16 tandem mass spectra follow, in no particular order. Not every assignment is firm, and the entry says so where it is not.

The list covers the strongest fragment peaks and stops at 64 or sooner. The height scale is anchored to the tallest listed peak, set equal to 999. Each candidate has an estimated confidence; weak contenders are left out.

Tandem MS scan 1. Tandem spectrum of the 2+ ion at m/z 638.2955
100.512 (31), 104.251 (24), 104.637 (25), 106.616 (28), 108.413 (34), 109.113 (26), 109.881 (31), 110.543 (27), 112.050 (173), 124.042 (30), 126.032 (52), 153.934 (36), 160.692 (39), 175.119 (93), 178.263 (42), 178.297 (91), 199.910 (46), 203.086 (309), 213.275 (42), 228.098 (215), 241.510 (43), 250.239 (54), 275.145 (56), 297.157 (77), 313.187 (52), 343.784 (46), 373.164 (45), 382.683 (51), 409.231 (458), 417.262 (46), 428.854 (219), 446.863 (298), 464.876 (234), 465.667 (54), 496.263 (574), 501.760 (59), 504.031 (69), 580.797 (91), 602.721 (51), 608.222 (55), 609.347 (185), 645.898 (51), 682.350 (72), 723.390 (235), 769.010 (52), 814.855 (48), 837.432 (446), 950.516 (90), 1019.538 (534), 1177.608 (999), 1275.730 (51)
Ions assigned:
175.119 y1
409.231 y3
496.263 y4
609.347 y5
723.390 y6
837.432 y7
950.516 y8
1019.538 y9-H3PO4
228.098 b3-H3PO4
682.350 b7-H3PO4
Proposed peptide: SAS[+79.9663]LNNLSPHR (55%); S[+79.9663]ASLNNLSPHR (45%)
Source protein: Cyclin-like domain-containing protein (A0A913WRV7)
Residues: 317-327
Observed mass: 1274.576 Da

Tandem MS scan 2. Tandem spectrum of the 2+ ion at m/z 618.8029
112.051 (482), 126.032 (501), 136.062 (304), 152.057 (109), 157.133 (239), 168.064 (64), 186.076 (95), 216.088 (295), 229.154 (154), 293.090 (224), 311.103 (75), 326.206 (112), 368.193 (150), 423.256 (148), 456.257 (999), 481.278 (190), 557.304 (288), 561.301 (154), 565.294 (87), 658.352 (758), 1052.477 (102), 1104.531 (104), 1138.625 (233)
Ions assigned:
456.257 y4
557.304 y5
658.352 y6
1052.477 y9
368.193 b4-H3PO4
481.278 b5-H3PO4
157.133 a2
Proposed peptide: AIS[+79.9663]NLTTPPSR (99%)
Molecular formula: C49H86N15O20P
Backbone bonds with an ion: 4 of 10
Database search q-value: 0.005
Source protein: Uncharacterized protein (A0A913XRK5)
Residues: 603-613
Observed mass: 1235.591 Da

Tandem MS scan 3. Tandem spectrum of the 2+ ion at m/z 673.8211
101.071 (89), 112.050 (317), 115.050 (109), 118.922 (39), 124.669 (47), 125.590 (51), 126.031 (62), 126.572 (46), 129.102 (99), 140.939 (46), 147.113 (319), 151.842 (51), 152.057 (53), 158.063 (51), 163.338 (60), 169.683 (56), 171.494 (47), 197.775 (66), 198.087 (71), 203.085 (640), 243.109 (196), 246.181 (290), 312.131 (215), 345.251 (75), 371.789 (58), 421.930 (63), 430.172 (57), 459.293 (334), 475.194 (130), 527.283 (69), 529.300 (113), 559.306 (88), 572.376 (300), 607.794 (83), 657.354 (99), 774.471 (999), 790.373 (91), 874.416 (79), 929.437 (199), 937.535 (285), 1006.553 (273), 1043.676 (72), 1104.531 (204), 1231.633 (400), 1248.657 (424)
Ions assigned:
147.113 y1
246.181 y2
345.251 y3
459.293 y4
572.376 y5
774.471 y7
937.535 y8
1104.531 y9
115.050 b2
243.109 b3
129.102 y1-H2O
1006.553 y9-H3PO4
607.794 y10-H2O^2
312.131 b4-H3PO4
475.194 b5-H3PO4
790.373 b8-H3PO4
101.071 imm. Q
Proposed peptide: GGQS[+79.9663]YTTLNVVK (99%)
Molecular formula: C55H92N15O22P
Backbone bonds with an ion: 9 of 11
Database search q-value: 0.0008
Observed mass: 1345.628 Da

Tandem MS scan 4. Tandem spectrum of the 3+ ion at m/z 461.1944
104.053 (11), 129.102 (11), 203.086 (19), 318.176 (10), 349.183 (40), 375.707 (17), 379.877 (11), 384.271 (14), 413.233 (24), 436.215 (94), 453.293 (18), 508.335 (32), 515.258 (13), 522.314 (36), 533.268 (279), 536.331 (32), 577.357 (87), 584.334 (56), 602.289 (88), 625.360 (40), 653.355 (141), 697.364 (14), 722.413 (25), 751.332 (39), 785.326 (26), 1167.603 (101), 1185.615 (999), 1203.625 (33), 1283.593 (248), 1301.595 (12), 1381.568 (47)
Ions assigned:
349.183 y3
436.215 y4
533.268 y5
384.271 b3
515.258 y5-H2O
602.289 y6-H3PO4
453.293 b4-H3PO4
584.334 b5-H3PO4
751.332 b6-H3PO4
1381.568 precursor
104.053 imm. M
Proposed peptide: RKVS[+79.9663]MS[+79.9663]PSSSR (99%)
Molecular formula: C48H90N18O23P2S
Backbone bonds with an ion: 4 of 10
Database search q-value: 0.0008
Source protein: CWF21 domain-containing protein (A0A913WSW5)
Residues: 578-588
Observed mass: 1380.561 Da

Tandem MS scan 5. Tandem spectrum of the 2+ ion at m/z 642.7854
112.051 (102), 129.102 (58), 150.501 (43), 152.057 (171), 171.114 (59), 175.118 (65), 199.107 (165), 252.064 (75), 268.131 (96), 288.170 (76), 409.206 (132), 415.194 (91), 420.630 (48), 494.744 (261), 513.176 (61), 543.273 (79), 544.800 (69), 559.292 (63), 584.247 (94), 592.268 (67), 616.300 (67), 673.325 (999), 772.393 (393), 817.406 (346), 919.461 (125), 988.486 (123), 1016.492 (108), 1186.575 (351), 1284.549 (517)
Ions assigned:
175.118 y1
616.300 y6
673.325 y7
772.393 y8
919.461 y9
592.268 y11^2
199.107 b2
513.176 b4
988.486 y10-H3PO4
494.744 y10-H3PO4^2
543.273 y11-H3PO4^2
268.131 b3-H3PO4
415.194 b4-H3PO4
171.114 a2
Proposed peptide: TPS[+79.9663]FVGGSPEAR (99%)
Molecular formula: C52H82N15O21P
Backbone bonds with an ion: 7 of 11
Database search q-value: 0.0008
Source protein: Phosphorylase b kinase regulatory subunit (A0A913XBP7)
Residues: 660-671
Observed mass: 1283.556 Da

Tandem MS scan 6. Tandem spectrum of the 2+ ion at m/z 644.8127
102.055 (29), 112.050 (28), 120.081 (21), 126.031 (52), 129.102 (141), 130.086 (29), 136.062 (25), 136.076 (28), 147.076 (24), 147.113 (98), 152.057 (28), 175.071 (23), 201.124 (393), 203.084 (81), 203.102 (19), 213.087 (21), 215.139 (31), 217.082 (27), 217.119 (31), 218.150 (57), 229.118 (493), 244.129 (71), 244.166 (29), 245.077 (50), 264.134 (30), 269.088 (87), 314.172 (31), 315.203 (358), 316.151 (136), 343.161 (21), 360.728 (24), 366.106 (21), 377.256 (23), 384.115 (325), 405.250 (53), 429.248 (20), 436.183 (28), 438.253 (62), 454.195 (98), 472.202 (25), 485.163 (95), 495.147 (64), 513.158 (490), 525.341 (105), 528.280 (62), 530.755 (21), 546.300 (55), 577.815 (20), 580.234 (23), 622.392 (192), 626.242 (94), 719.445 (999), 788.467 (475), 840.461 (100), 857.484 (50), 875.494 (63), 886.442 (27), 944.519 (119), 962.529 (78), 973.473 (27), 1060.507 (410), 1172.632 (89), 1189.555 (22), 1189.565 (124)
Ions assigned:
147.113 y1
218.150 y2
315.203 y3
525.341 y5
622.392 y6
719.445 y7
886.442 y8
973.473 y9
1060.507 y10
530.755 y10^2
1189.555 y11
229.118 b2
316.151 b3
129.102 y1-H2O
130.086 y1-NH3
788.467 y8-H3PO4
875.494 y9-H3PO4
438.253 y9-H3PO4^2
962.529 y10-H3PO4
472.202 b5-H3PO4
201.124 a2
147.076 internal-SS-CO
175.071 internal-SS
217.082 internal-ES
405.250 internal-PPPL
102.055 imm. E
Proposed peptide: VESSS[+79.9663]PPPLPAK (99%)
Molecular formula: C54H90N13O21P
Backbone bonds with an ion: 10 of 11
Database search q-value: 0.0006
Source protein: phosphatidylinositol-3,4,5-trisphosphate 5-phosphatase (A0A913YKC3)
Residues: 885-896
Observed mass: 1287.611 Da

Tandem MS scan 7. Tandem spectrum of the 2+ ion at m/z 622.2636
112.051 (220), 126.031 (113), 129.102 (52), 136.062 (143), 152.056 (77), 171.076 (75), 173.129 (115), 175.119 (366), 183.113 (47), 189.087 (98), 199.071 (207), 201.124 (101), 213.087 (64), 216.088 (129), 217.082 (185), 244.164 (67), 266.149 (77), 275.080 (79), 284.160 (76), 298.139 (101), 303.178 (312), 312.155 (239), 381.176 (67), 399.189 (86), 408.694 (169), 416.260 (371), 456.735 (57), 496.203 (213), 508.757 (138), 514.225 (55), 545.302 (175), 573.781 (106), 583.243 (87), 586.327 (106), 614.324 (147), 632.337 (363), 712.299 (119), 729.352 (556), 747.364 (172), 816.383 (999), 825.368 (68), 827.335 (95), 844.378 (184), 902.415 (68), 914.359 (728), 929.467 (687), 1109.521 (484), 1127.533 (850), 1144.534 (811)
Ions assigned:
175.119 y1
303.178 y2
416.260 y3
545.302 y4
632.337 y5
747.364 y6
914.359 y7
514.225 y8^2
217.082 b2
614.324 y5-H2O
729.352 y6-H2O
816.383 y7-H3PO4
408.694 y7-H3PO4^2
929.467 y8-H3PO4
508.757 y9-H3PO4^2
199.071 b2-H2O
312.155 b3-H2O
399.189 b4-H3PO4
189.087 a2
173.129 internal-SL-CO
183.113 internal-SL-H2O
201.124 internal-SL
Proposed peptide: ESLS[+79.9663]DSELQR (60%); ESLSDS[+79.9663]ELQR (40%)
Observed mass: 1242.513 Da

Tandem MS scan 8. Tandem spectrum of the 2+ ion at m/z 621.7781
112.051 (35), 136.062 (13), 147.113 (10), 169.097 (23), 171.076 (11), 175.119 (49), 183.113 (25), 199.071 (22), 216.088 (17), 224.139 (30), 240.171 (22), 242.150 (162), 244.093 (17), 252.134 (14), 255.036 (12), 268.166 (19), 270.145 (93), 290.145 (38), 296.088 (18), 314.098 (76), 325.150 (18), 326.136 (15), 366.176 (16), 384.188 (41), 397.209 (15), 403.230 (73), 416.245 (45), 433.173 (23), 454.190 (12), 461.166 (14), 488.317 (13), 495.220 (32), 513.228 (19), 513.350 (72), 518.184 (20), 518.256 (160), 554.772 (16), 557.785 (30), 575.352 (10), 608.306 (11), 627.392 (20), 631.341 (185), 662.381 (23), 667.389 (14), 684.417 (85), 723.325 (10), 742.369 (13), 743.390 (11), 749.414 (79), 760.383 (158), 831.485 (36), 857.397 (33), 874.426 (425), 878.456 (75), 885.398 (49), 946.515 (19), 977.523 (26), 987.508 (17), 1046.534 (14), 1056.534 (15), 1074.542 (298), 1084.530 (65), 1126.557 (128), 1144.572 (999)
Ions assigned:
147.113 y1
513.350 y4
627.392 y5
684.417 y6
831.485 y7
416.245 y7^2
946.515 y8
667.389 y6-NH3
199.071 b2-H3PO4
314.098 b3-H3PO4
461.166 b4-H3PO4
518.184 b5-H3PO4
Proposed peptide: [+42.0106]-S[+79.9663]SDFGNPLRK (50%); [+42.0106]-SS[+79.9663]DFGNPLRK (40%)
Observed mass: 1241.542 Da
Likely interfering peptide: S[+79.9663]SINELDIDR, 2+, precursor 621.27. Ions: y1 175.119, b2 255.036, y2 290.145, y3 403.230, y4 518.256, y5 631.341, y6 760.383, y7 874.426, y8 987.508, y9 1074.542

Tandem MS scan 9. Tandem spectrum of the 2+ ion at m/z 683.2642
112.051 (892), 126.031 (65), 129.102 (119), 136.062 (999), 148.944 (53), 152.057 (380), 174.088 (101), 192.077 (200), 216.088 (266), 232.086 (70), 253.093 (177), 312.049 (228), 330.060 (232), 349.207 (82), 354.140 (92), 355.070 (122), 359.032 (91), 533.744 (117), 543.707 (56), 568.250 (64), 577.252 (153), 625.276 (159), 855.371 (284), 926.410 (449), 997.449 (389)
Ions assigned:
349.207 y3
855.371 y7
926.410 y8
997.449 y9
129.102 y1-H2O
533.744 y10-H2O^2
577.252 y11-H3PO4^2
Proposed peptide: NS[+79.9663]SAADEDFTTK (60%); NSS[+79.9663]AADEDFTTK (30%)
Source protein: Retinol dehydrogenase 8 (A0A913XFA7)
Residues: 323-334
Observed mass: 1364.514 Da

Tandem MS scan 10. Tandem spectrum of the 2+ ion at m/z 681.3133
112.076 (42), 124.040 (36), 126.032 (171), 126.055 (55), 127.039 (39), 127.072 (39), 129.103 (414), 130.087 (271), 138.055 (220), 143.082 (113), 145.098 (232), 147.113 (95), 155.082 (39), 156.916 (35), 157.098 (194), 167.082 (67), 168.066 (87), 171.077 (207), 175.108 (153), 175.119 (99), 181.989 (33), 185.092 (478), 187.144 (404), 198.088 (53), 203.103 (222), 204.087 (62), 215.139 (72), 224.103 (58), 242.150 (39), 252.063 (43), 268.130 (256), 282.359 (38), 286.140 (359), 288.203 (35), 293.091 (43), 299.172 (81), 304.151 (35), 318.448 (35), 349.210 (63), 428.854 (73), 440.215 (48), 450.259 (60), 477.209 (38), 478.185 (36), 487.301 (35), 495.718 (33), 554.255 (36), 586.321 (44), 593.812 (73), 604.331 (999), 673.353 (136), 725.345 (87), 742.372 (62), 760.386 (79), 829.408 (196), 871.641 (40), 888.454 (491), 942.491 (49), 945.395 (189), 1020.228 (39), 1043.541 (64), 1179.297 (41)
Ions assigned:
147.113 y1
349.210 y3
450.259 y4
604.331 y6
945.395 y9
203.103 b2
304.151 b3
129.103 y1-H2O
130.087 y1-NH3
586.321 y6-H2O
673.353 y7-H3PO4
760.386 y8-H3PO4
185.092 b2-H2O
286.140 b3-H2O
175.108 a2
Proposed peptide: TTTLSSS[+79.9663]PGTTTK (80%); TTTLSS[+79.9663]SPGTTTK (10%); TTTLS[+79.9663]SSPGTTTK (5%)
Source protein: Uncharacterized protein (A0A913WV93)
Residues: 130-142
Observed mass: 1360.612 Da

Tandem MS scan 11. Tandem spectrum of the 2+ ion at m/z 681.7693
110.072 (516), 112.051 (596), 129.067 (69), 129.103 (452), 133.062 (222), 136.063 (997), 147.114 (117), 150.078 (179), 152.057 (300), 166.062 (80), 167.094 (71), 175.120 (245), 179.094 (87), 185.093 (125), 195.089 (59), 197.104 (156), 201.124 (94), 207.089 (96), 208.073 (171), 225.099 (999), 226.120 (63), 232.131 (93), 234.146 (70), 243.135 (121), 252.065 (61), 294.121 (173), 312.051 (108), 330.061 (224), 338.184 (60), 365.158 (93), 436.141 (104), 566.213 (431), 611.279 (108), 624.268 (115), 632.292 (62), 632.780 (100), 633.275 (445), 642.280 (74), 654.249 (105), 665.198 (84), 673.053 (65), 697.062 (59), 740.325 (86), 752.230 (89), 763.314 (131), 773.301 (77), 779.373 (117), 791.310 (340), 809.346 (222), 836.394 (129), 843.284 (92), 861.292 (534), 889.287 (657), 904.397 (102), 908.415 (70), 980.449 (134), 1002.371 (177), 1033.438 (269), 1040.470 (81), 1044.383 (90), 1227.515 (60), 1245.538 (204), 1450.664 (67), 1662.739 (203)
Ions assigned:
175.120 y1
338.184 y2
611.279 y5
779.373 y7
836.394 y8
980.449 y10
632.780 precursor-H3PO4^2
Proposed peptide: S[+79.9663]SQGSGPAGESYR (65%); SS[+79.9663]QGSGPAGESYR (20%)
Source protein: Uncharacterized protein (A0A913XC37)
Residues: 9-21
Observed mass: 1361.524 Da

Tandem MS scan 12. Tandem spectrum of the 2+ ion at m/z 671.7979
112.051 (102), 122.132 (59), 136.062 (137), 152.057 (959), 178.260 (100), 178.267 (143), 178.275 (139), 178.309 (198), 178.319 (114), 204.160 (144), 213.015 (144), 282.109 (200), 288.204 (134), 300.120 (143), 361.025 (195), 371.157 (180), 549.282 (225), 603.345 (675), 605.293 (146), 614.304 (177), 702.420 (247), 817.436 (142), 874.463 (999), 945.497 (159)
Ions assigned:
288.204 y2
603.345 y5
702.420 y6
817.436 y7
874.463 y8
945.497 y9
300.120 b3-H3PO4
371.157 b4-H3PO4
Proposed peptide: [+42.0106]-STS[+79.9663]AGDVSVEIR (50%); [+42.0106]-S[+79.9663]TSAGDVSVEIR (30%); [+42.0106]-ST[+79.9663]SAGDVSVEIR (15%)
Source protein: Caveolin (A0A913XYC6)
Residues: 2-13
Observed mass: 1341.581 Da

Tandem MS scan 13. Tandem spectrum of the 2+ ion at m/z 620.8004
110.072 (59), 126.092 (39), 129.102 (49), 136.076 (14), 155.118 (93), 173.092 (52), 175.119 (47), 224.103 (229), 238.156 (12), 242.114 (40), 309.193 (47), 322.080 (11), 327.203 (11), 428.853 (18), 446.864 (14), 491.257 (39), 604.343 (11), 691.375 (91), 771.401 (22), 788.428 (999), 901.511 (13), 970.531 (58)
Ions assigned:
175.119 y1
491.257 y4
604.343 y5
691.375 y6
788.428 y7
901.511 y8
173.092 b2
771.401 y7-NH3
970.531 y9-H3PO4
242.114 b3-H3PO4
322.080 b3-H2O
Proposed peptide: ATS[+79.9663]LPSLNTTR (99%)
Molecular formula: C48H86N15O21P
Backbone bonds with an ion: 7 of 10
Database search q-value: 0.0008
Observed mass: 1239.586 Da

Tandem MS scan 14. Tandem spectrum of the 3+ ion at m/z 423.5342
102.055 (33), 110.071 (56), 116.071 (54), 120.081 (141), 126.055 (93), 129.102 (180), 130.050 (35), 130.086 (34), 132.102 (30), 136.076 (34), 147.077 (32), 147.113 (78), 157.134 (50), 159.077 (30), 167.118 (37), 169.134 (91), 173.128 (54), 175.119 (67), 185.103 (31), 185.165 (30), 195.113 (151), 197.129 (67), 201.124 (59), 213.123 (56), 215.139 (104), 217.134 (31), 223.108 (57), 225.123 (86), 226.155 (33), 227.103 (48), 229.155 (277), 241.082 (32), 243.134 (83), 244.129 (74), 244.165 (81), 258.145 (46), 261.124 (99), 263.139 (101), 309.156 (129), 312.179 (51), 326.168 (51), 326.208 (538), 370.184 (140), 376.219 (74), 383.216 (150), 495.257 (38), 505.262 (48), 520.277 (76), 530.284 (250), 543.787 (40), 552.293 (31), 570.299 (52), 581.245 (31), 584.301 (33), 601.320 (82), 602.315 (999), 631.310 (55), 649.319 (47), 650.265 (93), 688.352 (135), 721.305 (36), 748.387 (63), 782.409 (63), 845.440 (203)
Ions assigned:
175.119 y1
312.179 y2
383.216 y3
530.284 y4
601.320 y5
688.352 y6
581.245 b5
370.184 b4-H3PO4
570.299 b6-H3PO4
650.265 b6-H2O
721.305 b7-H2O
110.071 imm. H
120.081 imm. F
Proposed peptide: RGS[+79.9663]SLSAFAHR (55%); RGSS[+79.9663]LSAFAHR (45%)
Source protein: 1-phosphatidylinositol 4,5-bisphosphate phosphodiesterase (A0A913XL11)
Residues: 890-900
Observed mass: 1267.581 Da

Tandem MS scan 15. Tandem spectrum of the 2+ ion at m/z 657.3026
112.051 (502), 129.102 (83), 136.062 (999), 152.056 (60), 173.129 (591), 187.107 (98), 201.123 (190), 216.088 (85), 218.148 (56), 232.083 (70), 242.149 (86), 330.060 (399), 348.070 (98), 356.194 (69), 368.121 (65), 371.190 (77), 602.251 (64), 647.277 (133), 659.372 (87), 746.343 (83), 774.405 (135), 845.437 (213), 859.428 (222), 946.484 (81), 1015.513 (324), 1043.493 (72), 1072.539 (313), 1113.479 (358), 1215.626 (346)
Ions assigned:
218.148 y2
659.372 y6
774.405 y7
845.437 y8
946.484 y9
1113.479 y10
201.123 b2
368.121 b3
129.102 y1-H2O
1015.513 y10-H3PO4
371.190 b4-H3PO4
173.129 a2
Proposed peptide: TVS[+79.9663]TADAQELAK (99%)
Molecular formula: C51H89N14O24P
Backbone bonds with an ion: 6 of 11
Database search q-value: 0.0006
Source protein: small monomeric GTPase (A0A913X460)
Residues: 124-135
Observed mass: 1312.591 Da

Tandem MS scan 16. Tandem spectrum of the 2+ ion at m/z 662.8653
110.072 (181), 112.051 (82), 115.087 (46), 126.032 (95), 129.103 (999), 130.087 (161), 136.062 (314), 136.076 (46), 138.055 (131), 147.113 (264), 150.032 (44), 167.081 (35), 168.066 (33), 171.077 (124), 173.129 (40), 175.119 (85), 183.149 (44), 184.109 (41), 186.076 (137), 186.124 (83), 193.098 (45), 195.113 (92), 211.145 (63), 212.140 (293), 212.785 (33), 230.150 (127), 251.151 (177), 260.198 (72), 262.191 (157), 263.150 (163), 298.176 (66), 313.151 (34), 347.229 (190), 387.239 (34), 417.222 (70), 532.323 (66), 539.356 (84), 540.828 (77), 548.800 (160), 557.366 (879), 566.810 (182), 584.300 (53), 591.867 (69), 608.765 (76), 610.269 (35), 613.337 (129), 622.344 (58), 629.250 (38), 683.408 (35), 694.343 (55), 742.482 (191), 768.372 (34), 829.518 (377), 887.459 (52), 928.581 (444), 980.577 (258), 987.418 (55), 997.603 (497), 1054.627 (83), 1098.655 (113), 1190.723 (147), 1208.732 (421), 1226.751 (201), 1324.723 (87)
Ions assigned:
147.113 y1
260.198 y2
347.229 y3
557.366 y5
742.482 y7
829.518 y8
928.581 y9
230.150 b2
768.372 b7
129.103 y1-H2O
130.087 y1-NH3
539.356 y5-H2O
997.603 y10-H3PO4
1098.655 y11-H3PO4
212.140 b2-H2O
540.828 b11-H3PO4^2
1324.723 precursor
298.176 internal-PLS
Proposed peptide: KTS[+79.9663]VSGKPLSLK (99%)
Molecular formula: C55H102N15O20P
Backbone bonds with an ion: 8 of 11
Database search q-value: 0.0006
Observed mass: 1323.716 Da

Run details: Origin (species): Exaiptasia diaphana. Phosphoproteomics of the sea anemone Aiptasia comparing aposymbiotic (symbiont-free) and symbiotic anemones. The digestion used trypsin. Where isotope peaks gave a fragment's charge, it was converted to its singly charged m/z.